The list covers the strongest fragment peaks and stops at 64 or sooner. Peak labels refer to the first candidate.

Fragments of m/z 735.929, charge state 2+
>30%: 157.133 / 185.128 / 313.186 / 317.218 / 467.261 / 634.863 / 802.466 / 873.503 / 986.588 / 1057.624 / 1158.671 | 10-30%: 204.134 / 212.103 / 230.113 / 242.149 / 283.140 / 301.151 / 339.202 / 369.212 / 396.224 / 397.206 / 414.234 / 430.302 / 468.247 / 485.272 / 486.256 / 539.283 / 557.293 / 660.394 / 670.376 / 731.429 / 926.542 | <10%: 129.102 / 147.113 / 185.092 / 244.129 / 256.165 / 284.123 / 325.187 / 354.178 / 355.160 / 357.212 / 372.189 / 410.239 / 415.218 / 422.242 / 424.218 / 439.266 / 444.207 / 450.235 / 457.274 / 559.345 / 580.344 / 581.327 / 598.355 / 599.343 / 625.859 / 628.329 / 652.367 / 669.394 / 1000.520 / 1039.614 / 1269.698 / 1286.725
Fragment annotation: 147.113 (y1 +K), 204.134 (y2 +G), 317.218 (y3 +L), 430.302 (y4 +I), 559.345 (y5 +E), 660.394 (y6 +T), 731.429 (y7 +A), 802.466 (y8 +A), 873.503 (y9 +A), 986.588 (y10 +I), 1057.624 (y11 +A), 1158.671 (y12 +T), 1286.725 (y13 +Q), 185.128 (b2 +AI), 313.186 (b3 +Q), 414.234 (b4 +T), 485.272 (b5 +A), 598.355 (b6 +I), 669.394 (b7 +A), 129.102 (y1-H2O), 357.212 (y7-H2O^2), 1039.614 (y11-H2O), 1269.698 (y13-NH3), 634.863 (y13-H2O^2), 396.224 (b4-H2O), 397.206 (b4-NH3), 467.261 (b5-H2O), 468.247 (b5-NH3), 580.344 (b6-H2O), 581.327 (b6-NH3), 652.367 (b7-NH3), 157.133 (a2), 457.274 (a5), 212.103 (QT-H2O internal), 230.113 (QT internal), 242.149 (IQ internal), 244.129 (AAT internal), 256.165 (AIA internal), 283.140 (QTA-H2O internal), 301.151 (QTA internal), 415.218 (ATEI internal)
Match: AIQTAIAAATEILGK [99%]
Modifications: none
Formula: C65H115N17O21
Theoretical neutral mass: 1469.8453 Da
Intensity explained: 83%
From protein: ATP synthase subunit b (atpF, A1B616)
Protein positions: 147-161
Species: Paracoccus denitrificans
Neutral mass: 1469.843 Da
Order not fixed by the main ion series: A1-I2

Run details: This one is from Paracoccus denitrificans SD1. Digest: trypsin. How were the spectra acquired? On Orbitrap Exploris 480, using HCD.